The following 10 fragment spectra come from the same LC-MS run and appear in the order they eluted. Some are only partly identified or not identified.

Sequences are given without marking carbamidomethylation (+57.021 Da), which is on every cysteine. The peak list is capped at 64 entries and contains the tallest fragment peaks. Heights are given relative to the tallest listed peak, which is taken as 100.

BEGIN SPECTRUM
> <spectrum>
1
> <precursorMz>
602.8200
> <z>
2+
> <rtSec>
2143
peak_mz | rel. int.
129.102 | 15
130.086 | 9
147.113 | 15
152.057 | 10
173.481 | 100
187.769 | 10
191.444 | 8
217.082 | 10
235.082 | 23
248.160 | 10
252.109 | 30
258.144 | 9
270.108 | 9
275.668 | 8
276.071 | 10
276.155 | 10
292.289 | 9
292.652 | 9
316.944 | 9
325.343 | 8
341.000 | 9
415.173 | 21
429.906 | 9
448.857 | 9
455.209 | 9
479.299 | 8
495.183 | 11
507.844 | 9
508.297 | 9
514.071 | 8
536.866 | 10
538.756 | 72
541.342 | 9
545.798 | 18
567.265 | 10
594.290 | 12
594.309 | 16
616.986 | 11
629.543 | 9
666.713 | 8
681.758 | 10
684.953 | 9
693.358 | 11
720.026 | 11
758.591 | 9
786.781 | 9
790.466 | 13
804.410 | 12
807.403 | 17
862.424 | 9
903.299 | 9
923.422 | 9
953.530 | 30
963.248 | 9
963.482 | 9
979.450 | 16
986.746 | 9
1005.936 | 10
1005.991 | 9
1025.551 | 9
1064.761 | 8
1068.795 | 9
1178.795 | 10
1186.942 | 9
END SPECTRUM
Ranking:
* NHYLVSATATK 0.99
Calculated mass: 1203.6248 Da
Precursor error: +0.5 ppm
Bond coverage: 5 of 10
Protein's organism: Chlamydomonas reinhardtii
Peak assignments: 129.102 [y1-H2O] | 130.086 [y1-NH3] | 147.113 [y1] | 235.082 [b2-NH3] | 248.160 [y2] | 252.109 [b2] | 258.144 [int VSA] | 415.173 [b3] | 545.798 [y10²⁺] | 594.309 [parent-NH3²⁺] | 790.466 [y8] | 953.530 [y9]

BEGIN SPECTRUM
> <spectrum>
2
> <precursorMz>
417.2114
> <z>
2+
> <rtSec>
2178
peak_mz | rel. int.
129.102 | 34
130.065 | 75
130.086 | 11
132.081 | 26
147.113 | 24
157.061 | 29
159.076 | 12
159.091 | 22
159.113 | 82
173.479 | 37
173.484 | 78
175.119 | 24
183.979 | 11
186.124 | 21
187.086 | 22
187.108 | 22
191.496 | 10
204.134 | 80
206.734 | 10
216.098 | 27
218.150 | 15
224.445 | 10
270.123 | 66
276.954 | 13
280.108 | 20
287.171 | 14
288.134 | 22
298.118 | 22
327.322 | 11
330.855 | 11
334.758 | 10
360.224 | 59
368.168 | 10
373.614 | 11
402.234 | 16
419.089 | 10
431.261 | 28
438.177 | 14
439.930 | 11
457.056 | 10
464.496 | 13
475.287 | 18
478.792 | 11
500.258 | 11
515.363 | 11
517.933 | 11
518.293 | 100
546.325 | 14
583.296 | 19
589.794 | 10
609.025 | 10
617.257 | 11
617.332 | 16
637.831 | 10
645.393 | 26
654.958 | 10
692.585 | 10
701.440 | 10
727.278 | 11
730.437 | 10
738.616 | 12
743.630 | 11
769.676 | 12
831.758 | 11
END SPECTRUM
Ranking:
* EWSAGVGK 0.98
Calculated mass: 832.4079 Da
Precursor error: +0.4 ppm
Bond coverage: 5 of 7
Protein's organism: Chlamydomonas reinhardtii
Peak assignments: 129.102 [y1-H2O] | 130.086 [y1-NH3] | 147.113 [y1] | 159.091 [immonium W] | 186.124 [y2-H2O] | 187.108 [y2-NH3] | 204.134 [y2] | 216.098 [int SAG] | 288.134 [a2] | 298.118 [b2-H2O] | 360.224 [y4] | 431.261 [y5] | 518.293 [y6]

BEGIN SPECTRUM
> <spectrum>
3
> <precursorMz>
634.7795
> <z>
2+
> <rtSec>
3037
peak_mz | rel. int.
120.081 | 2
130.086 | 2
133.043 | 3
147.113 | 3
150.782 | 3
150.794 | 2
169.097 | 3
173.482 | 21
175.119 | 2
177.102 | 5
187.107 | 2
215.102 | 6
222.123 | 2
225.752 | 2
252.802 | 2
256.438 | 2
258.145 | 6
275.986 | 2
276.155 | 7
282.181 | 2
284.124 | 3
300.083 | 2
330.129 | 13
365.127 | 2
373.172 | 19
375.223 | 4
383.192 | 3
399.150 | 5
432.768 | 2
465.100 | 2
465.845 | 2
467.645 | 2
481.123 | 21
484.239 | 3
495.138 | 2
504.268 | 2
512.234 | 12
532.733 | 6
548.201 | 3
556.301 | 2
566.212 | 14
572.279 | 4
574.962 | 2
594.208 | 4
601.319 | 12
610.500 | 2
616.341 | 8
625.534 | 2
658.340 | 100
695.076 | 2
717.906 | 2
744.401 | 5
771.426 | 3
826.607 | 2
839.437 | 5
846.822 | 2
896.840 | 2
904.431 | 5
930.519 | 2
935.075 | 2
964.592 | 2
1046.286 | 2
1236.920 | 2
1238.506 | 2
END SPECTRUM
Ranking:
* GFCCQGGDIVR 0.90
Calculated mass: 1267.5438 Da
Precursor error: +0.5 ppm
Bond coverage: 5 of 10
Protein's organism: Chlamydomonas reinhardtii
Peak assignments: 120.081 [immonium F] | 133.043 [immonium C(cam)] | 175.119 [y1] | 177.102 [a2] | 365.127 [b3] | 532.733 [y9²⁺] | 616.341 [y6] | 744.401 [y7] | 904.431 [y8]

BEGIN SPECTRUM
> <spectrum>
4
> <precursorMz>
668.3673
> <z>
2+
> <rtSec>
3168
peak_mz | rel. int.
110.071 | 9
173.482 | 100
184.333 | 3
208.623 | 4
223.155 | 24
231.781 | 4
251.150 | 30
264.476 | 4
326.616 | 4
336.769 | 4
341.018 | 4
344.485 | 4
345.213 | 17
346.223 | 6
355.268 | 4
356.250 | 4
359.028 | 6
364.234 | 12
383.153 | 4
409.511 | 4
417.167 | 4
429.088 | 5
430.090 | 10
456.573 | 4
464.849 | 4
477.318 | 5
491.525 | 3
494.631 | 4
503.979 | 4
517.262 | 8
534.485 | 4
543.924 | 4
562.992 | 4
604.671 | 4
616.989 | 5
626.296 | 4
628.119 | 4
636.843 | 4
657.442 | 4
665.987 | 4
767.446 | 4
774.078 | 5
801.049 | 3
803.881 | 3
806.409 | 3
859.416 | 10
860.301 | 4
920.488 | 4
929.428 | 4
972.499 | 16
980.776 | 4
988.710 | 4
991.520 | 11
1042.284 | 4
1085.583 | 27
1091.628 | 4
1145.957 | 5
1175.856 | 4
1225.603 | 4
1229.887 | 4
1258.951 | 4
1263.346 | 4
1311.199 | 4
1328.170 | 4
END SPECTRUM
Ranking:
* (pyro)-QQALSPALAGAAAAL 0.55
Peak assignments: 345.213 [y4] | 920.488 [b10] | 991.520 [b11]

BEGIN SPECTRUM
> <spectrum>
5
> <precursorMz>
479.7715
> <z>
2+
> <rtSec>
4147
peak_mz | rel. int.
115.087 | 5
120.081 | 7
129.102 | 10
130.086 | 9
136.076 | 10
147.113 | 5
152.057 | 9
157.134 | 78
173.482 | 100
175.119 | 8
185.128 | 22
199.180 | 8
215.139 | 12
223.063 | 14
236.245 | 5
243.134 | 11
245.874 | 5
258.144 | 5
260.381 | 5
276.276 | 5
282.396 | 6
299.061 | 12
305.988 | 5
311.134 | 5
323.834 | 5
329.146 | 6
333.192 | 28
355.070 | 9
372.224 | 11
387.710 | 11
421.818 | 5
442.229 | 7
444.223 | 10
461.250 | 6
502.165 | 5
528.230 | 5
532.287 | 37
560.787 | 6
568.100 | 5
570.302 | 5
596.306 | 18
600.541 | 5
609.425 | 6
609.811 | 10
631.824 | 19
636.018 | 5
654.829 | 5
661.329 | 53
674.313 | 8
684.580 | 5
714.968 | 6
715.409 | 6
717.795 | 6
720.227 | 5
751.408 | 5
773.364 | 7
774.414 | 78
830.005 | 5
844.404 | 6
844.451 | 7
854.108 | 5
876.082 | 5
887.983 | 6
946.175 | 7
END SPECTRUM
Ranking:
* ALIEAQWK 0.99
Calculated mass: 957.5284 Da
Precursor error: +0.1 ppm
Bond coverage: 6 of 7
Protein's organism: Chlamydomonas reinhardtii
Peak assignments: 129.102 [y1-H2O] | 130.086 [y1-NH3] | 147.113 [y1] | 157.134 [a2] | 185.128 [b2] | 215.139 [int IE-CO] | 243.134 [int IE] | 311.134 [int EAQ-H2O] | 329.146 [int EAQ] | 333.192 [y2] | 387.710 [y6²⁺] | 442.229 [int IEAQ] | 444.223 [y3-NH3] | 461.250 [y3] | 532.287 [y4] | 661.329 [y5] | 774.414 [y6]

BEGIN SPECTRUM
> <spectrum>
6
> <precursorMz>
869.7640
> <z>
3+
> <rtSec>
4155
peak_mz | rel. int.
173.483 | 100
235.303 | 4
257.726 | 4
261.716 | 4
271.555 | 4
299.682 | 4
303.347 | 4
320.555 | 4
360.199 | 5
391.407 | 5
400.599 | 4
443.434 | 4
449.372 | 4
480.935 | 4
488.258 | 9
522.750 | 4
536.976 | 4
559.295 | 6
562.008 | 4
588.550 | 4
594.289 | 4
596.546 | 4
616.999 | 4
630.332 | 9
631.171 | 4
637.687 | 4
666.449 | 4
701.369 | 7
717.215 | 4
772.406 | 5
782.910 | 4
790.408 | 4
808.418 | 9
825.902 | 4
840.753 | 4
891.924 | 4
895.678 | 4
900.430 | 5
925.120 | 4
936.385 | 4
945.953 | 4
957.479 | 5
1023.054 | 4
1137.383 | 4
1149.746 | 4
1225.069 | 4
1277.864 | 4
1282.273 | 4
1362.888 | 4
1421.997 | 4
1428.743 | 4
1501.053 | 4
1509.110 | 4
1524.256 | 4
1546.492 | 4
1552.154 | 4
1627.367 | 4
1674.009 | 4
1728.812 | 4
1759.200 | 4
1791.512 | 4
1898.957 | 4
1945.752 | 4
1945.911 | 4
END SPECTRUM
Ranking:
* GPGAVTEPVPGLGSSENTGQAAAAGAGAGR 0.90
Calculated mass: 2606.2685 Da
Precursor error: +0.7 ppm
Bond coverage: 8 of 29
Protein's organism: Chlamydomonas reinhardtii
Peak assignments: 360.199 [y4] | 488.258 [y6] | 559.295 [y7] | 594.289 [b7-H2O] | 630.332 [y8] | 701.369 [y9] | 772.406 [y10] | 790.408 [b9-H2O] | 808.418 [b9] | 891.924 [y21-NH3²⁺] | 900.430 [y21²⁺] | 957.479 [y12]

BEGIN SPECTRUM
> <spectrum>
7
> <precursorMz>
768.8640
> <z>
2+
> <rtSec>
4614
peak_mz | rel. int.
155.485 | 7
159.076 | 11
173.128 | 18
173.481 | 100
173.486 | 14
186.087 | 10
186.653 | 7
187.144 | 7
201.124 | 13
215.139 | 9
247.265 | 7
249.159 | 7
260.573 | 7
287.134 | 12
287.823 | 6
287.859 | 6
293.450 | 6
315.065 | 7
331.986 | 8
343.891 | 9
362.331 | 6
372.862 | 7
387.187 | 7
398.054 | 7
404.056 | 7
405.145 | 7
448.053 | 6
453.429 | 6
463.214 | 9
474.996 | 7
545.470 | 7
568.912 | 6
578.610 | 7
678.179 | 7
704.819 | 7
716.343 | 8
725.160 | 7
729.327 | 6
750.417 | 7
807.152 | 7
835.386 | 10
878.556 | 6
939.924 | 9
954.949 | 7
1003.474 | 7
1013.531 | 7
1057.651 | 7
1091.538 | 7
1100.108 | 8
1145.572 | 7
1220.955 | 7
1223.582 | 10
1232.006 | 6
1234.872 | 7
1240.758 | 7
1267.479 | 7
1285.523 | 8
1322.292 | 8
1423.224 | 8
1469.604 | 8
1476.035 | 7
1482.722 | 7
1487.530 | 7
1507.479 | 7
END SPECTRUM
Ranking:
* SLADLM(ox)EQVATGQAS 0.90
Calculated mass: 1535.7137 Da
Precursor error: -0.2 ppm
Bond coverage: 4 of 14
Protein's organism: Chlamydomonas reinhardtii
Peak assignments: 159.076 [y2-H2O] | 173.128 [a2] | 201.124 [b2] | 287.134 [y3-H2O] | 387.187 [b4] | 463.214 [y5] | 1003.474 [b9]

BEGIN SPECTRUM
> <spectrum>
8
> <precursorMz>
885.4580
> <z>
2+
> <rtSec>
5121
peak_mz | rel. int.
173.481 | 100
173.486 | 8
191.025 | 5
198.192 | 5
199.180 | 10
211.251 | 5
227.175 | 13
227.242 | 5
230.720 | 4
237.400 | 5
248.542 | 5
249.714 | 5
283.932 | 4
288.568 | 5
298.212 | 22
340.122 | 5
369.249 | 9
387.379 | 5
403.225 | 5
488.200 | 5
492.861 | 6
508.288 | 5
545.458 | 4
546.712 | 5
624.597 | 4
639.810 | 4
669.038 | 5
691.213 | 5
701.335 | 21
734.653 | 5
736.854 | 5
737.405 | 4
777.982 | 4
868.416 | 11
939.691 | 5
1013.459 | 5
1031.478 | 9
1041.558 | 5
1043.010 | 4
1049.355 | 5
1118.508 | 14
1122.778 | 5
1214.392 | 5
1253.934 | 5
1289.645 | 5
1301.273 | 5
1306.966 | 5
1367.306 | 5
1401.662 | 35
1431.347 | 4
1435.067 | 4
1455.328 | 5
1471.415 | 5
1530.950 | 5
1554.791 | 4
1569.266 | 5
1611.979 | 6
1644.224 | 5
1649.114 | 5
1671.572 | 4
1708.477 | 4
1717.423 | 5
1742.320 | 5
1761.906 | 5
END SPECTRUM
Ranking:
* LLAAPSVSYGSTDLYGR 0.90
Calculated mass: 1768.8996 Da
Precursor error: +1.1 ppm
Bond coverage: 7 of 16
Protein's organism: Chlamydomonas reinhardtii
Peak assignments: 199.180 [a2] | 227.175 [b2] | 298.212 [b3] | 369.249 [b4] | 508.288 [y4] | 701.335 [y13²⁺] | 736.854 [y14²⁺] | 868.416 [y8] | 1013.459 [y9-H2O] | 1031.478 [y9] | 1118.508 [y10] | 1401.662 [y13]

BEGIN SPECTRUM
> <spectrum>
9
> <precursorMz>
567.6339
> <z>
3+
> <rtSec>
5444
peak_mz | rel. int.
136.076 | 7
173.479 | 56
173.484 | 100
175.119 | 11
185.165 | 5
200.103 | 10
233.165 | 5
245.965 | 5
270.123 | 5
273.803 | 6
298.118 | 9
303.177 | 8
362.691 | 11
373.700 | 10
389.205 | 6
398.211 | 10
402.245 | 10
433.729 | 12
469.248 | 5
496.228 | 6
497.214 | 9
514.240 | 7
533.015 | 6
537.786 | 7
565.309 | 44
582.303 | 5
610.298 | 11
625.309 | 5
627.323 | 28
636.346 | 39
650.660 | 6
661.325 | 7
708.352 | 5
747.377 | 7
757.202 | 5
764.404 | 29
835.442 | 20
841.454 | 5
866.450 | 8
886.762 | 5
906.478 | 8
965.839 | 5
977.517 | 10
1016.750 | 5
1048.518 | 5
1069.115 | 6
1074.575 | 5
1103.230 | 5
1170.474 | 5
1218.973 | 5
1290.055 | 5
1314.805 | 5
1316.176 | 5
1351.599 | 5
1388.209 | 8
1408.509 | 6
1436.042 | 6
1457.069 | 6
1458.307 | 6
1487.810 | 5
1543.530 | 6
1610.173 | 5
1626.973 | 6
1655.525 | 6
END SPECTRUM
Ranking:
* QWAQLPAAAQAYVQR 0.99
Calculated mass: 1699.8794 Da
Precursor error: +0.3 ppm
Bond coverage: 11 of 14
Protein's organism: Chlamydomonas reinhardtii
Peak assignments: 136.076 [immonium Y] | 175.119 [y1] | 200.103 [int AQ] | 298.118 [b2-NH3] | 303.177 [y2] | 402.245 [y3] | 496.228 [b4-H2O] | 497.214 [b4-NH3] | 514.240 [b4] | 537.786 [y10²⁺] | 565.309 [y4] | 610.298 [b5-NH3] | 627.323 [b5] | 636.346 [y5] | 747.377 [y6-NH3] | 764.404 [y6] | 835.442 [y7] | 866.450 [b8] | 906.478 [y8] | 977.517 [y9] | 1048.518 [b10-NH3] | 1074.575 [y10]

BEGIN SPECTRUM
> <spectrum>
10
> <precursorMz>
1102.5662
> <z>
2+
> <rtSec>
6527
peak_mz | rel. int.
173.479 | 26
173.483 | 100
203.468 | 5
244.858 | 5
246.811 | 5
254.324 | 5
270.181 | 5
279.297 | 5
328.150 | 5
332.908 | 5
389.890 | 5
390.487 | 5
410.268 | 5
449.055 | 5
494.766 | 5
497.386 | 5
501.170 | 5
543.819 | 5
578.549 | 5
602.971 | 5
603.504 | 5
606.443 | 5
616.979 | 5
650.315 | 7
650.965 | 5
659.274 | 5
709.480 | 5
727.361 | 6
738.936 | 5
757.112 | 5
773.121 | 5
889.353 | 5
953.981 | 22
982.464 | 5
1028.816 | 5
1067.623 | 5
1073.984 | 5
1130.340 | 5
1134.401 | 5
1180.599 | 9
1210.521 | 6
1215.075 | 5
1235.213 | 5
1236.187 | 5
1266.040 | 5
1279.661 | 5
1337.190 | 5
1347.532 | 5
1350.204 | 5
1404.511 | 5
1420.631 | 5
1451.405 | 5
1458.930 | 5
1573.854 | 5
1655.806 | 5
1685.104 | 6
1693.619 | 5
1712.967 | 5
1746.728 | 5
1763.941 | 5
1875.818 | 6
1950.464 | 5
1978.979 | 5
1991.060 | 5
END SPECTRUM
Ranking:
* (ac)-AAIPETQTAVVVNAFGPDYAK 0.90
Calculated mass: 2203.1161 Da
Precursor error: +0.8 ppm
Bond coverage: 5 of 20
Protein's organism: Chlamydomonas reinhardtii
Peak assignments: 270.181 [a3] | 650.315 [y6] | 953.981 [y18²⁺] | 982.464 [y9] | 1180.599 [y11] | 1279.661 [y12]

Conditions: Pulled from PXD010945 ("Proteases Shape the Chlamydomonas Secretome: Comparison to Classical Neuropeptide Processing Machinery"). Biological source: Chlamydomonas reinhardtii. The sample: material: soluble secretome of mating gametes; extract: SDS-PAGE gel slice, tryptic digest. The protein sample was treated with trypsin for digestion. Fragmentation by HCD; spectra measured on Orbitrap Fusion.